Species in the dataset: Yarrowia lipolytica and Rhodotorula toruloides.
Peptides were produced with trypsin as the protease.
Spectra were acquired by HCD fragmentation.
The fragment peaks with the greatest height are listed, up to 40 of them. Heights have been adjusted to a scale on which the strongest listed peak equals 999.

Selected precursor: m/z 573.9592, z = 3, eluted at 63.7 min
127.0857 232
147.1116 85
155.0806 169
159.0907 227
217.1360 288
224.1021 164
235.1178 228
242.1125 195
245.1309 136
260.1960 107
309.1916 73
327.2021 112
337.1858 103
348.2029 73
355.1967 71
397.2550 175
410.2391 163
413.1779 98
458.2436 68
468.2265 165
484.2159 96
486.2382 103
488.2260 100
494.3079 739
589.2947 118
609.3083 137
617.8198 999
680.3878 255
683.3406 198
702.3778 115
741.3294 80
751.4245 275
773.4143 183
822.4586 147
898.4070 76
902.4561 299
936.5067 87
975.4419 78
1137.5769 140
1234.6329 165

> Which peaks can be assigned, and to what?
y1 +K 147.1116
y2 +I 260.1960
y3 +H 397.2550
y4 +P 494.3079
y5 +W 680.3878
y6 +A 751.4245
y7 +A 822.4586
y8 +N 936.5067
y11 +GGS 1137.5769
y12 +P 1234.6329
y12++ 617.8198
y13++ +M 683.3406
b2 +GP 155.0806
b3 +S 242.1125
b4 +L 355.1967
b5 +M 486.2382
b10 898.4070
y12-NH3++ 609.3083
b3-H2O 224.1021
b4-H2O 337.1858
b5-H2O 468.2265
a2 127.0857
a4 327.2021
a5 458.2436
internal-LM-CO 217.1360
internal-PH 235.1178
internal-LM 245.1309
internal-PHI 348.2029
internal-PGGSN 413.1779
internal-PGGSNA 484.2159
immonium W 159.0907

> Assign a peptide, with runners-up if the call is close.
GPSLMPGGSNAAWPHIK, 0.99

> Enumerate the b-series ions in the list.
b2, b3, b4, b5 and b10.

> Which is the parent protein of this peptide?
6-phosphogluconate dehydrogenase, decarboxylating (AAT19DRAFT_15167, A0A2T0A6H7, Rhodotorula toruloides), residues 140 to 156; number of other genes with the same peptide: 2.